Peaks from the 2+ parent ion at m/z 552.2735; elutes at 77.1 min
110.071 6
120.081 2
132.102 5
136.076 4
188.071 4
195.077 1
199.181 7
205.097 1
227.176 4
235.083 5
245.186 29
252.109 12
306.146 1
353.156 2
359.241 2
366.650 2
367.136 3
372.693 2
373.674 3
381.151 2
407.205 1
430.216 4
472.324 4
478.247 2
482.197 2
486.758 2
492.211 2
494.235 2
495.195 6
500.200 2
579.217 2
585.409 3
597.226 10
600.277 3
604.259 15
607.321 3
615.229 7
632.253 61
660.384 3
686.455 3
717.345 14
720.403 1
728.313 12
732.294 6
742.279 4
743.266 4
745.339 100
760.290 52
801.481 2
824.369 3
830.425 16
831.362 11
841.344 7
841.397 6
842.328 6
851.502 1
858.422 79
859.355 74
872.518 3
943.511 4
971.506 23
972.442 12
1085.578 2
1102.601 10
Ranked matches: {"NHTEDYVLL": "high, 99%"}
Chemical formula: C49H74N12O17; Theoretical neutral mass: 1102.5295 Da; Precursor mass error: +2.7 ppm; Protein match: Cleavage stimulation factor subunit 1 (CSTF1, Q05048); Position in protein: 362-370; Taxon: Homo sapiens; Measured neutral mass: 1102.532 Da; Residues whose order the peaks leave open: N1-H2
Matched peaks:
132.102	y1
245.186	y2
252.109	b2
353.156	b3
482.197	b4
597.226	b5
760.290	b6
859.355	b7
972.442	b8
227.176	y2-H2O
235.083	b2-NH3
579.217	b5-H2O
742.279	b6-H2O
743.266	b6-NH3
841.344	b7-H2O
842.328	b7-NH3
732.294	a6
831.362	a7
110.071	immonium H
136.076	immonium Y
Probable co-eluting peptide: NHDQHLLLL, charge 2, m/z 551.81; its peaks: b3 367.136, b4 495.195, b5 632.253, b6 745.339, y7 851.502, b7 858.422, b8 971.506

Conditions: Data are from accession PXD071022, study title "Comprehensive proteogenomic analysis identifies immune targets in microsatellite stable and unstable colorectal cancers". The material is from Homo sapiens. Sample details: material: primary tumor tissue (colon); clinical group: colorectal adenocarcinoma; extract: HLA class I peptides (W6/32 immunoprecipitation). Sample preparation did not include digestion with a protease. Acquired on Orbitrap Ascend.